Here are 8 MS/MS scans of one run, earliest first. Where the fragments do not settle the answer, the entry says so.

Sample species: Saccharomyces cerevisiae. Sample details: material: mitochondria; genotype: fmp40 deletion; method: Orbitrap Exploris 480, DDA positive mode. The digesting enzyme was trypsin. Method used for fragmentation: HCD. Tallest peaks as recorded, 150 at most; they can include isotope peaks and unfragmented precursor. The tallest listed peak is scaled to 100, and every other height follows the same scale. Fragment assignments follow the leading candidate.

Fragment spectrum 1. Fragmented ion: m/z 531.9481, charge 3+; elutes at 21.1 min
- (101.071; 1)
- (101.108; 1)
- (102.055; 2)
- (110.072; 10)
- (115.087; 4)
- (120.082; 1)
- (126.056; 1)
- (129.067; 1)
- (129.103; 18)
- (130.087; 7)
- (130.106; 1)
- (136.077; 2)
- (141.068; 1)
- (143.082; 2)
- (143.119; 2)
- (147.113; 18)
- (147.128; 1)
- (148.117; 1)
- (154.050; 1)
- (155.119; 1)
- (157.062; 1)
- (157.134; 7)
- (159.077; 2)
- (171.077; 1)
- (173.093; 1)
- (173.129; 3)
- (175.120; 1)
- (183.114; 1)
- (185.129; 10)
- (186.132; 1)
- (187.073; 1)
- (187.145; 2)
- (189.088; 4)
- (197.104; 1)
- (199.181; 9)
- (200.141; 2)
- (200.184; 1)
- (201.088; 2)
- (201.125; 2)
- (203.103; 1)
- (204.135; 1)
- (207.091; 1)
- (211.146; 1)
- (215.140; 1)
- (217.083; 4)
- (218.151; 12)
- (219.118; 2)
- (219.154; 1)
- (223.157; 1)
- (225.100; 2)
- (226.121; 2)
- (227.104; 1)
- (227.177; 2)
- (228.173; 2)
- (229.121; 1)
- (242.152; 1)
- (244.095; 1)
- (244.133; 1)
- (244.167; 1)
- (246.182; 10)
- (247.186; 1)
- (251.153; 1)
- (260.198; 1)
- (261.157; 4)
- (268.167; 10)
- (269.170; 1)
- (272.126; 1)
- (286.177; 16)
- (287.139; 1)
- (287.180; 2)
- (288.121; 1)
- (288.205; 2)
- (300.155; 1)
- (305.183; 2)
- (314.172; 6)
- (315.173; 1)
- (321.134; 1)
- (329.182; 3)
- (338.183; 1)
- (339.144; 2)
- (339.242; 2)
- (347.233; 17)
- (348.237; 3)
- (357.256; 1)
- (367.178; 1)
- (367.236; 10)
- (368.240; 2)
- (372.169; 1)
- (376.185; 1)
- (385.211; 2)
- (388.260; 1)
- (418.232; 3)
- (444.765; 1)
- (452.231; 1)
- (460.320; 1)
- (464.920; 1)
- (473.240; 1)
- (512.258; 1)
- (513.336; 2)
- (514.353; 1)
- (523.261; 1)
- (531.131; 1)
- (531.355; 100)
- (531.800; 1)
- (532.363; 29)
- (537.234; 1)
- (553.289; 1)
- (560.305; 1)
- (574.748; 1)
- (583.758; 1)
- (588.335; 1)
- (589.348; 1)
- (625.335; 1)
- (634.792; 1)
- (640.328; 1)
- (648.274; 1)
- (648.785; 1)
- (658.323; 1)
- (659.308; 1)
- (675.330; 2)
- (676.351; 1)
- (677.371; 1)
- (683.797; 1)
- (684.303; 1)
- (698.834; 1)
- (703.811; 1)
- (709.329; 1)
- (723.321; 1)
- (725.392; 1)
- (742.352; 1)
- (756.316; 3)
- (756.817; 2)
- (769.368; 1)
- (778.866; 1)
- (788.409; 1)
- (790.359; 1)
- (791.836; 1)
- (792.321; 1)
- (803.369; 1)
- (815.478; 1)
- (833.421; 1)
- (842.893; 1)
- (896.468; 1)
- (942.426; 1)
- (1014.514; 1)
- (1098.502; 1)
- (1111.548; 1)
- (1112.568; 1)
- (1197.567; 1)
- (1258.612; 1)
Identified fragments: y1 (147.113) | y1-H2O (129.103) | imm H (110.072) | y1-NH3 (130.087) | y2 (261.157) | imm E (102.055) | y6 (675.330) | b3 (339.144) | y5 (560.305) | y1-H2O M+1 (130.106) | y1 M+1 (148.117) | y2-NH3 (244.133) | b3-H2O (321.134) | b4 (452.231) | imm K (101.108) | y9 (1014.514) | b10++ (553.289) | y12+++ (464.920) | y3 (376.185) | b6 (677.371)
Sequence: NSHIKPELDALN[+0.9840]NK
Chance of being right: 0.90
Also possible: none in contention

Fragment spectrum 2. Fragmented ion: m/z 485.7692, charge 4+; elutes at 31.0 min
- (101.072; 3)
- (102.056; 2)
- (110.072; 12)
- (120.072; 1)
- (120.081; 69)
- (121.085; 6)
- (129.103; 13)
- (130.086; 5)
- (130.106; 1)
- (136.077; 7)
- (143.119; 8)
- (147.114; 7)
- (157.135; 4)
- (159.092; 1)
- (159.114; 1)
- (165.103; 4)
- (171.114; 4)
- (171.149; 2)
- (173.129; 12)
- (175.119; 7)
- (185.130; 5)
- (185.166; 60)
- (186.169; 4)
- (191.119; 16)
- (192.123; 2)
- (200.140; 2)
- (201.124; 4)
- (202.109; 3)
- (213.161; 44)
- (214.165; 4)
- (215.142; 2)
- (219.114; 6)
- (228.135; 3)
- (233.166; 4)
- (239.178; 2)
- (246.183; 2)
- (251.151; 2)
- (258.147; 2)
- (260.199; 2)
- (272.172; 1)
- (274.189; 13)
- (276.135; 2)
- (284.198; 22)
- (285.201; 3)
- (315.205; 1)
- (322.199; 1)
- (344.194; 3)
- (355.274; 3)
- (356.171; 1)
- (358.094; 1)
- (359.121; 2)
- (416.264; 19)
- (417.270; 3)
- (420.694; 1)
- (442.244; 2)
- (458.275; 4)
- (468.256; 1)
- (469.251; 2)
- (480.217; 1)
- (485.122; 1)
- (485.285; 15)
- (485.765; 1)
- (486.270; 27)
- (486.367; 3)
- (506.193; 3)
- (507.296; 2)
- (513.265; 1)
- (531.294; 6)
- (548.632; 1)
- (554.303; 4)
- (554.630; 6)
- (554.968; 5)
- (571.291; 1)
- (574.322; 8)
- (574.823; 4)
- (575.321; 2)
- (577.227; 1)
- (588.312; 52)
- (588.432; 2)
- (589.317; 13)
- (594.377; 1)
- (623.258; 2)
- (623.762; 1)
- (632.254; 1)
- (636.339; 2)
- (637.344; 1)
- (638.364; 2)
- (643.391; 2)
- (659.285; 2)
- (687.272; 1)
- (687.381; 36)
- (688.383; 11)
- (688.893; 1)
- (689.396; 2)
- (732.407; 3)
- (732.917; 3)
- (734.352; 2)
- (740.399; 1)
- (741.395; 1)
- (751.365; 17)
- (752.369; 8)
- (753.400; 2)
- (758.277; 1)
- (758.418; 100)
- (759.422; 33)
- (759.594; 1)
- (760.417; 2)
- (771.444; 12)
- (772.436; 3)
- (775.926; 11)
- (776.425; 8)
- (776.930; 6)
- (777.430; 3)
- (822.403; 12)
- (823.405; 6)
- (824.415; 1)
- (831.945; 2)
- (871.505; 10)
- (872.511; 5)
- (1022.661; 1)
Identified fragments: imm F (120.081) | imm H (110.072) | y12++ (775.926) | y8++ (574.322) | y12++ M+1 (776.425) | y1 (175.119) | imm F M+1 (121.085) | y12++ M+2 (776.930) | y8++ M+1 (574.823) | a2 (233.166) | y11++ (732.407) | imm Q (101.072) | y12++ M+3 (777.430) | y8++ M+2 (575.321) | y10++ M+1 (689.396) | y6++ (469.251) | y9++ (638.364) | imm W (159.092) | y10++ (688.893) | y2 (272.172)
Sequence: IFQSSTKPLWWRHPR picked at isotope +1
Chance of being right: 0.95
Also possible: none in contention

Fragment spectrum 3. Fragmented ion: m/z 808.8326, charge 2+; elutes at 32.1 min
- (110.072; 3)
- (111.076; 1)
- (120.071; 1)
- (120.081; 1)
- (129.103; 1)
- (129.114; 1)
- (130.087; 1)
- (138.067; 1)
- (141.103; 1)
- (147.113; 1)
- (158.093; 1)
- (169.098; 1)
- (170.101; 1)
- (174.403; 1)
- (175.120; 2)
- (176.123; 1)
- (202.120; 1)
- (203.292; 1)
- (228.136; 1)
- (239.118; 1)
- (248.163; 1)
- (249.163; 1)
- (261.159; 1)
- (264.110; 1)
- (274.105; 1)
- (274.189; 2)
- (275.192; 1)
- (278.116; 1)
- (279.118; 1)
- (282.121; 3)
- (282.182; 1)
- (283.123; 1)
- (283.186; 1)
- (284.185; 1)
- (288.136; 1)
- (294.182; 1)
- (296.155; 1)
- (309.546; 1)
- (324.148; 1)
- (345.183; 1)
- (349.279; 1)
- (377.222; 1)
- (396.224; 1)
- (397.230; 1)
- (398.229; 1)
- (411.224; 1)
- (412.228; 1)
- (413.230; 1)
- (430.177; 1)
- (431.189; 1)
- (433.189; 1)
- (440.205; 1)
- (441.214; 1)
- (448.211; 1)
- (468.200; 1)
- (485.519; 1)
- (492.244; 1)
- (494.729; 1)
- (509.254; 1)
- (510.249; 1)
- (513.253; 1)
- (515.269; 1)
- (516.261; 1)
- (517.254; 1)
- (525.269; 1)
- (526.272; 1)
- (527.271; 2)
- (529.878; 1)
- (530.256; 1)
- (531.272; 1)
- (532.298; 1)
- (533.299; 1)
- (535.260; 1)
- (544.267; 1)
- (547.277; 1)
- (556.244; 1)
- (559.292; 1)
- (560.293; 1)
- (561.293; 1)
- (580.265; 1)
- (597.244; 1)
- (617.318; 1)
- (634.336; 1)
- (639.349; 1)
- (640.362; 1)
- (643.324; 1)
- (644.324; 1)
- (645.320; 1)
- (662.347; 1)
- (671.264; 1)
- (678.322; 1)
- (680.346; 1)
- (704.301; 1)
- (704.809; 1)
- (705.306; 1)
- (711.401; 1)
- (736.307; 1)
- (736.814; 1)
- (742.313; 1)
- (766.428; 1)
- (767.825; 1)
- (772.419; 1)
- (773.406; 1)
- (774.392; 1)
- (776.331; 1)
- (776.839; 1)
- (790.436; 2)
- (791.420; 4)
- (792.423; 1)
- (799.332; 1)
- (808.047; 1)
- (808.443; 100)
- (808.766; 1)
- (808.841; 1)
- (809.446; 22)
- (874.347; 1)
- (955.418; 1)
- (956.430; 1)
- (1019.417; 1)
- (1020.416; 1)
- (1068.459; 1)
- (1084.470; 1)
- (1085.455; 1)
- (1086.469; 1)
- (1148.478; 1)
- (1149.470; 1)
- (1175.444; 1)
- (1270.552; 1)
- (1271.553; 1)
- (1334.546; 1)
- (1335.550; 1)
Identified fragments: imm H (110.072) | b3 (282.121) | imm F (120.081) | y1-H2O (129.103) | p-CH4SO++ (776.331) | b4 (468.200) | y1 (147.113) | b5 (597.244) | b3-H2O (264.110) | y8-CH4SO (955.418) | p-CH4SO++ M+1 (776.839) | y2 (294.182) | a4 (440.205) | y4 (556.244) | y10 (1334.546) | y1-NH3 (130.087) | y4-CH4SO (492.244) | y8 (1019.417) | y3-CH4SO (377.222) | y8-CH4SO M+1 (956.430) | b7 (874.347) | b10 (1175.444) | p-H2O++ (799.332) | y11++ M+1 (736.814) | y8 M+1 (1020.416) | b3 M+1 (283.123) | y11-CH4SO++ (704.301) | y11++ (736.307) | y6 (742.313) | y10 M+1 (1335.550) | imm H M+1 (111.076)
Sequence: SGHWENYADDM[+15.9949]FK picked at isotope +1
Chance of being right: 0.99
Also possible: none in contention

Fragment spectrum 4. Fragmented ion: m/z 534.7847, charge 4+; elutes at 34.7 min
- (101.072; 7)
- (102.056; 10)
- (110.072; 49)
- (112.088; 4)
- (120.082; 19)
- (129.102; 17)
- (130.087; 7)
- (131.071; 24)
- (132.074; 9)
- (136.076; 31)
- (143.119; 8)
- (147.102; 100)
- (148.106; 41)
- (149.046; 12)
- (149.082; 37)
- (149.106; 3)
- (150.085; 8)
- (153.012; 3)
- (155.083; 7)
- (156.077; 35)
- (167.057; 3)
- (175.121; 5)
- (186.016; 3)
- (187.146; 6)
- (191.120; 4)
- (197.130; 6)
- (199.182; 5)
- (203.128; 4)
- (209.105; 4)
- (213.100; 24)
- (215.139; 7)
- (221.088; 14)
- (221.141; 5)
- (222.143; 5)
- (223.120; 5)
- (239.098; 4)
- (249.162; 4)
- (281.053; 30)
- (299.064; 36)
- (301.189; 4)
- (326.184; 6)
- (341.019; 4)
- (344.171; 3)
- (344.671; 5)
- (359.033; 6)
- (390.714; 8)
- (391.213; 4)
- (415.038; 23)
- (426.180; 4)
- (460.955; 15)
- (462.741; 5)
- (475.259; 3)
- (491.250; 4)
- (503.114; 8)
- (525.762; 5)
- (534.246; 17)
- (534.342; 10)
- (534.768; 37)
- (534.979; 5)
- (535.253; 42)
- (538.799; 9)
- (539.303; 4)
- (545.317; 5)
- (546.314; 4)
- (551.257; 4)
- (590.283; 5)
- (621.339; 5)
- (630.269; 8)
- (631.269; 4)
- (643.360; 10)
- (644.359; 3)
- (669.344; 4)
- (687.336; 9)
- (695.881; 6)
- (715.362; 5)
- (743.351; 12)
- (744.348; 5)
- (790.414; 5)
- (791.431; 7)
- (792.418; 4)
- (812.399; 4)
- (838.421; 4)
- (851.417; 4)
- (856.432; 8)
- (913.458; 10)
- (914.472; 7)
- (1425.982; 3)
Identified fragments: imm H (110.072) | imm Y (136.076) | y1-H2O (129.102) | imm E (102.056) | b9++ (538.799) | y7 (687.336) | imm Q (101.072) | y1-NH3 (130.087) | y6 (590.283) | a2 (199.182) | b9++ M+1 (539.303) | imm R-NH3 (112.088) | y5 (475.259) | y7++ (344.171)
Sequence: ILAHLDEQRYPLPN[+0.9840]GAAEK
Chance of being right: 0.85
Also possible: another sequence or form [0.15]

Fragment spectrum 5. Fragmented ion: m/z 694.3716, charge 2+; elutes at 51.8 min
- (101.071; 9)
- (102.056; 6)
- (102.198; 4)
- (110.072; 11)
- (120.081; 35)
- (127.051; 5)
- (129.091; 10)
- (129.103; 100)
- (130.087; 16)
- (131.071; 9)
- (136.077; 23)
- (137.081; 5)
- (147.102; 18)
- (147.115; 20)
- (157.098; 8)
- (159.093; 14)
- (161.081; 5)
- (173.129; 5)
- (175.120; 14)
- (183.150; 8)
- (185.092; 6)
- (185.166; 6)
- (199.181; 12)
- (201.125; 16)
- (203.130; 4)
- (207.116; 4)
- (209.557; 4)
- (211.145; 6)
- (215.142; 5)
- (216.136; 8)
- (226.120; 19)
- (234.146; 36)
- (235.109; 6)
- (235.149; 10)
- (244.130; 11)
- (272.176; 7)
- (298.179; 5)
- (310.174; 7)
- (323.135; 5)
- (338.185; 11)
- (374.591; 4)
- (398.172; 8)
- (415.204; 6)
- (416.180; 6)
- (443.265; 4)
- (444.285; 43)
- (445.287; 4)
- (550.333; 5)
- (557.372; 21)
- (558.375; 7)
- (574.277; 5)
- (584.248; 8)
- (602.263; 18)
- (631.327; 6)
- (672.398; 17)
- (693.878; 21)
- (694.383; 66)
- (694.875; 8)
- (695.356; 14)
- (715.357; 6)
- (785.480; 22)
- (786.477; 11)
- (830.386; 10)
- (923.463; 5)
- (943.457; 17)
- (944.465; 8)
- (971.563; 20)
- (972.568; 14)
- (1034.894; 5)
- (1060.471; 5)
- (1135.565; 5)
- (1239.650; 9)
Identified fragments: y1-H2O (129.103) | y4 (444.285) | y2 (234.146) | y7 (785.480) | y5 (557.372) | y8 (971.563) | y1 (147.115) | b5 (602.263) | b8 (943.457) | y6 (672.398) | y1-NH3 (130.087) | imm W (159.093) | y8 M+1 (972.568) | y7 M+1 (786.477) | y2 M+1 (235.149) | y2-H2O (216.136) | b8 M+1 (944.465) | b5-H2O (584.248) | b4-H2O (398.172) | y5 M+1 (558.375) | int. WID (415.204) | b4 (416.180) | int. PIS (298.179) | y9++ (550.333) | y4 M+1 (445.287)
Sequence: GDDKWIDLPISK picked at isotope +1
Chance of being right: 0.99
Also possible: none in contention

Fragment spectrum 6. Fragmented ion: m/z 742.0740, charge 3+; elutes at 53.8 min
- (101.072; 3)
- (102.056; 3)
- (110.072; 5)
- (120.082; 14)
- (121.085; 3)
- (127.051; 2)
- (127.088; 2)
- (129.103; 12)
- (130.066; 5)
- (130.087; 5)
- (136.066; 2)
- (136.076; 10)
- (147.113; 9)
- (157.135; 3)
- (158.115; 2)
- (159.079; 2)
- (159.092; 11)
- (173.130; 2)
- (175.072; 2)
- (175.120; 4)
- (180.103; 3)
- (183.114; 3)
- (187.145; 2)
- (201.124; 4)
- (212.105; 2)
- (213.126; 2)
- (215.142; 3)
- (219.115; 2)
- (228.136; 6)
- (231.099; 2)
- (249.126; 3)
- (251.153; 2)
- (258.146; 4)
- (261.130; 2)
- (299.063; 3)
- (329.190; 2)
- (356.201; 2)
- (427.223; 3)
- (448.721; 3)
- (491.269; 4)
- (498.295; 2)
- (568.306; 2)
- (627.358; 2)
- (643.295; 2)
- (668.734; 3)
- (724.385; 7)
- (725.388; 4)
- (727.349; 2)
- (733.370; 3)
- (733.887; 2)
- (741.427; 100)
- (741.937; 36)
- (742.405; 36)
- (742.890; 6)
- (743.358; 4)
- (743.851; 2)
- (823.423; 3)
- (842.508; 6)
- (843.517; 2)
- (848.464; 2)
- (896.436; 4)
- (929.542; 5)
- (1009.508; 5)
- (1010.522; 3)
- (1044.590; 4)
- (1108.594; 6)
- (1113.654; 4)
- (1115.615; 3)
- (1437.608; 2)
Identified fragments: y1-H2O (129.103) | imm W (159.092) | y1 (147.113) | b11 (1108.594) | y7 (842.508) | imm H (110.072) | y1-NH3 (130.087) | b10 (1009.508) | y8 (929.542) | b9 (896.436) | b11-CH4SO (1044.590) | b9++ (448.721) | imm E (102.056) | y9 (1115.615) | int. SPEI (427.223) | y7 M+1 (843.517) | b2 (261.130) | int. PEIID (568.306)
Sequence: LM[+15.9949]ALAHGADLVWSPEIIDKK picked at isotope +1
Chance of being right: 0.90
Also possible: none in contention

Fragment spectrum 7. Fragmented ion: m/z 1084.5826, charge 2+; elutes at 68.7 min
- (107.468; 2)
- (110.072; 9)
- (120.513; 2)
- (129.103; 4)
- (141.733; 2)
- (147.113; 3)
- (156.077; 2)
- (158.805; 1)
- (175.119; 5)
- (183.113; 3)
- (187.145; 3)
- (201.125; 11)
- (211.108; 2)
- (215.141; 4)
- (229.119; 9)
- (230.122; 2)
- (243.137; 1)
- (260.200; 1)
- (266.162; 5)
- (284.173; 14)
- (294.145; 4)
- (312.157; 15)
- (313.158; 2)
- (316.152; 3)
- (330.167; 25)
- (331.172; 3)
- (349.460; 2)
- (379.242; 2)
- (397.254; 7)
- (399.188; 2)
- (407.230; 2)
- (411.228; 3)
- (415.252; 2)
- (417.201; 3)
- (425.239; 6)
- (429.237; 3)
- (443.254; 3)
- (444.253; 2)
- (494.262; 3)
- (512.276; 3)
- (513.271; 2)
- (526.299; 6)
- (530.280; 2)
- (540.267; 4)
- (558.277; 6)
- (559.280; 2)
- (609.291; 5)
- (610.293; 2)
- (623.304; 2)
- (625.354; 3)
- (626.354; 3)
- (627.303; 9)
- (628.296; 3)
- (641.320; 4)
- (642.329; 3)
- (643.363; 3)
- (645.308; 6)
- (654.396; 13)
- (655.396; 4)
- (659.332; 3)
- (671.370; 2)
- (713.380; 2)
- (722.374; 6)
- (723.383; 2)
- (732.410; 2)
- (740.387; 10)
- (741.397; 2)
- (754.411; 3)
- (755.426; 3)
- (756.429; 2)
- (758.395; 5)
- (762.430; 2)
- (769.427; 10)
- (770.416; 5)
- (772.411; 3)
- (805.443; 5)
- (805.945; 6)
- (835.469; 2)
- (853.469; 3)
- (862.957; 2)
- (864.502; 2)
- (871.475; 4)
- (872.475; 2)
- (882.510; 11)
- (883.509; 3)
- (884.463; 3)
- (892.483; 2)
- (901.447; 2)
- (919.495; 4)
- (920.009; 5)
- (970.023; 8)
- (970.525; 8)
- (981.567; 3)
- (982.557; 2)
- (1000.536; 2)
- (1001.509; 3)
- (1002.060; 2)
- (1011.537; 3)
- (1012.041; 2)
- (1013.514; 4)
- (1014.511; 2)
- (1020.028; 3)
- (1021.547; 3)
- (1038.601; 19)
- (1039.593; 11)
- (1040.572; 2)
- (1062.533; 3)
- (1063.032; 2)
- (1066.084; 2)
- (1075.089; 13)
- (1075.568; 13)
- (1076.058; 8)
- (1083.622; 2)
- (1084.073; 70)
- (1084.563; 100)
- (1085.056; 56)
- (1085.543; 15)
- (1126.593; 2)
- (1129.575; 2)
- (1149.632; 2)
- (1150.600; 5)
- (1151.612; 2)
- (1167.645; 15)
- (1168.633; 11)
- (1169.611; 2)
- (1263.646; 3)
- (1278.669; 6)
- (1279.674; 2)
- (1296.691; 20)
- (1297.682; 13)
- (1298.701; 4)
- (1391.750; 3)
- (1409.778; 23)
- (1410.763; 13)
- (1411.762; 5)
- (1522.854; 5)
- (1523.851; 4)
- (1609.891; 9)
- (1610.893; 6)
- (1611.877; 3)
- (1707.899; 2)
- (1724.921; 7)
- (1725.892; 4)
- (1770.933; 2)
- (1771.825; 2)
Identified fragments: b3 (330.167) | y12 (1409.778) | y11 (1296.691) | y9 (1038.601) | y10 (1167.645) | b3-H2O (312.157) | y2 (284.173) | y5 (654.396) | p-H2O++ (1075.089) | p-NH3++ (1075.568) | y7 (882.510) | a2 (201.125) | y6 (769.427) | b7-H2O (740.387) | b2 (229.119) | y14 (1609.891) | b6-H2O (627.303) | imm H (110.072) | y17++ M+1 (970.525) | y17++ (970.023) | y15 (1724.921) | y3 (397.254) | y4 (526.299) | b4-H2O (425.239) | y11-H2O (1278.669) | y14 M+1 (1610.893) | b5 (558.277) | b6 (645.308) | y14++ M+1 (805.945) | y2-H2O (266.162) | y14++ (805.443) | b7 (758.395) | y10-NH3 (1150.600) | y13 (1522.854) | y13 M+1 (1523.851) | b5-H2O (540.267) | y16++ (919.495) | int. TL (215.141) | y5 M+1 (655.396) | y1-H2O (129.103) | b8 (871.475) | int. VTLD (429.237) | b8-H2O (853.469) | y7 M+1 (883.509) | y12-H2O (1391.750) | y8 (981.567) | int. TLDS (417.201) | b4 (443.254) | y1 (147.113) | int. LDS (316.152) | int. TL-CO (187.145) | b3 M+1 (331.172) | y10-H2O (1149.632) | b16 (1770.933) | b2-H2O (211.108) | a5 (530.280) | y15++ (862.957) | y10-NH3 M+1 (1151.612) | y15-NH3 (1707.899) | y11-H2O M+1 (1279.674) | b5 M+1 (559.280) | b10 (1129.575) | b4 M+1 (444.253) | b3-H2O M+1 (313.158) | y7-H2O (864.502) | b9 (1000.536) | b2 M+1 (230.122) | b8 M+1 (872.475) | int. LE (243.137)
Sequence: EVTLDSLLEEGVLDKEIHK picked at isotope +1
Chance of being right: 0.99
Also possible: none in contention

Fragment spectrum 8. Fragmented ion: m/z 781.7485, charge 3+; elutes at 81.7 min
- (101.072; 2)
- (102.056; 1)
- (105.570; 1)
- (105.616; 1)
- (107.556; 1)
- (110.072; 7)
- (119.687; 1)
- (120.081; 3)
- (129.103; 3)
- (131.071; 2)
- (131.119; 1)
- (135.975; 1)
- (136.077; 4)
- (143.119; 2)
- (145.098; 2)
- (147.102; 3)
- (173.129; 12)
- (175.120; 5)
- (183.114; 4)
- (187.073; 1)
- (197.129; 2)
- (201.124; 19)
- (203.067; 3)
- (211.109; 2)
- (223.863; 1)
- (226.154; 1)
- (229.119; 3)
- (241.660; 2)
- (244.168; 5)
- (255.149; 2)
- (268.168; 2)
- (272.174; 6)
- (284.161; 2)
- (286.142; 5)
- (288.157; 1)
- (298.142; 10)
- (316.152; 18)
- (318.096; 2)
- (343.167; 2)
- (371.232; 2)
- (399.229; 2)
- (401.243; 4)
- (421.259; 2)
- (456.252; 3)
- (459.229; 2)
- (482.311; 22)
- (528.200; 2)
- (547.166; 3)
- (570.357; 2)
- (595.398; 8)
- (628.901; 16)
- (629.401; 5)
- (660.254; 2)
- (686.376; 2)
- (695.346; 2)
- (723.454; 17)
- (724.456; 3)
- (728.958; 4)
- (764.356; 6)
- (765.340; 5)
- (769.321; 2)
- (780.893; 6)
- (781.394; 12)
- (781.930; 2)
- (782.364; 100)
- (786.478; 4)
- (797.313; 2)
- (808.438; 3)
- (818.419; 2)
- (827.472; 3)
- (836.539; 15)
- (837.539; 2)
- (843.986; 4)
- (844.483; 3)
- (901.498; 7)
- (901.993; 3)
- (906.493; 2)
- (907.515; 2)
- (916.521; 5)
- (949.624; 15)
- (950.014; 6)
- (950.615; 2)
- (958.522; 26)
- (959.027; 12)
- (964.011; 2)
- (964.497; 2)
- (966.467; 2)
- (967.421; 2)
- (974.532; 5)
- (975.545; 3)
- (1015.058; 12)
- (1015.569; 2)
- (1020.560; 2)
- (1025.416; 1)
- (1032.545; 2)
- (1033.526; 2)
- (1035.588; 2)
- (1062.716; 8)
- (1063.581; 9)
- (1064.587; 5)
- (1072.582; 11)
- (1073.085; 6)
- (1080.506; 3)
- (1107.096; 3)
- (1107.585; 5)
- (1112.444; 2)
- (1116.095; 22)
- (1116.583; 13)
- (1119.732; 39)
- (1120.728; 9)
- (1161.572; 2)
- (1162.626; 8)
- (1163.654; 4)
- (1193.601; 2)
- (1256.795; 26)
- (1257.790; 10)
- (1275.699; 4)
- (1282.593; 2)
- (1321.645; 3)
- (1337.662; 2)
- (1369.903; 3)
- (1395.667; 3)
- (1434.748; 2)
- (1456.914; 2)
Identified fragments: b3++ (201.124) | b10 (1116.583) | y10 (1063.581) | y1 (175.120) | y10 M+1 (1064.587) | imm Y (136.077) | b3 (401.243) | y7 (808.438) | imm F (120.081) | y6 (695.346) | y8 (907.515) | y4-H2O (459.229)
Sequence: RLMTALLSDDYGVVLFATSNR picked at isotope +1
Chance of being right: 0.45
Also possible: another sequence or form [0.55]